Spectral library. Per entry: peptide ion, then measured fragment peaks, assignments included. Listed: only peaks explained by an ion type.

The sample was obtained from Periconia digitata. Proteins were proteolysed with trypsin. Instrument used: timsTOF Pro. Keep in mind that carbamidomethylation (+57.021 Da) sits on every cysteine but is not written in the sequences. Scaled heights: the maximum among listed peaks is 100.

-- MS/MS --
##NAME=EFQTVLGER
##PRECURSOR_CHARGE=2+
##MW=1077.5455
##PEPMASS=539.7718
m/z (Th) & Abund & label \\
328.69 & 2 & y6-H2O++ \\
377.17 & 2 & a3 \\
387.16 & 6 & b3-H2O \\
474.26 & 69 & y4 \\
488.20 & 7 & b4-H2O \\
506.22 & 7 & b4 \\
530.78 & 2 & p-H2O++ \\
573.33 & 41 & y5 \\
587.28 & 8 & b5-H2O \\
674.38 & 100 & y6 \\
784.44 & 4 & y7-H2O \\
785.41 & 21 & y7-NH3 \\
802.43 & 86 & y7 \\
Match confidence: 99%

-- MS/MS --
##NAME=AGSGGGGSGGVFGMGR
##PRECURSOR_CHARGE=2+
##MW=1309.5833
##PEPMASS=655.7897
m/z (Th) & Abund & label \\
312.13 & 8 & b5-H2O \\
511.23 & 10 & y12-NH3++ \\
513.20 & 8 & b8-H2O \\
548.26 & 12 & y13++ \\
567.27 & 88 & y5 \\
645.26 & 11 & b10 \\
646.78 & 45 & p-H2O++ \\
666.34 & 25 & y6 \\
723.36 & 21 & y7 \\
744.33 & 9 & b11 \\
780.37 & 70 & y8 \\
867.41 & 37 & y9 \\
924.43 & 77 & y10 \\
981.45 & 100 & y11 \\
1038.48 & 28 & y12 \\
1078.47 & 10 & y13-NH3 \\
1095.49 & 18 & y13 \\
1182.52 & 39 & y14 \\
Match confidence: 99%

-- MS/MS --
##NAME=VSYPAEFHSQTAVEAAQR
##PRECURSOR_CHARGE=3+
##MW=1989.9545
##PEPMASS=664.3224
m/z (Th) & Abund & label \\
332.16 & 3 & b3-H2O \\
574.29 & 5 & y5 \\
658.65 & 2 & p-NH3+++ \\
737.36 & 1 & y13++ \\
744.40 & 5 & y7 \\
772.87 & 3 & y14++ \\
845.44 & 2 & y8 \\
937.94 & 2 & y17-NH3++ \\
1060.53 & 4 & y10 \\
1623.79 & 1 & y15-H2O \\
1641.78 & 100 & y15 \\
1804.85 & 55 & y16 \\
1891.88 & 26 & y17 \\
1990.95 & 18 & p \\
Match confidence: 99%

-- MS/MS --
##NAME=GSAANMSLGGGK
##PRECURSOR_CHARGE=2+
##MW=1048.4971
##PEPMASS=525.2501
m/z (Th) & Abund & label \\
287.13 & 5 & b4 \\
318.17 & 12 & y4 \\
384.15 & 3 & b5-NH3 \\
417.71 & 1 & y9++ \\
431.26 & 9 & y5 \\
444.71 & 2 & y10-NH3++ \\
496.74 & 2 & y11++ \\
500.28 & 1 & y6-H2O \\
518.29 & 52 & y6 \\
532.21 & 3 & b6 \\
602.22 & 2 & b7-NH3 \\
631.31 & 5 & y7-H2O \\
649.33 & 48 & y7 \\
732.33 & 1 & b8 \\
745.35 & 1 & y8-H2O \\
746.35 & 7 & y8-NH3 \\
763.37 & 100 & y8 \\
816.40 & 1 & y9-H2O \\
817.38 & 5 & y9-NH3 \\
834.41 & 71 & y9 \\
888.41 & 3 & y10-NH3 \\
903.38 & 1 & b11 \\
905.44 & 30 & y10 \\
Match confidence: 99%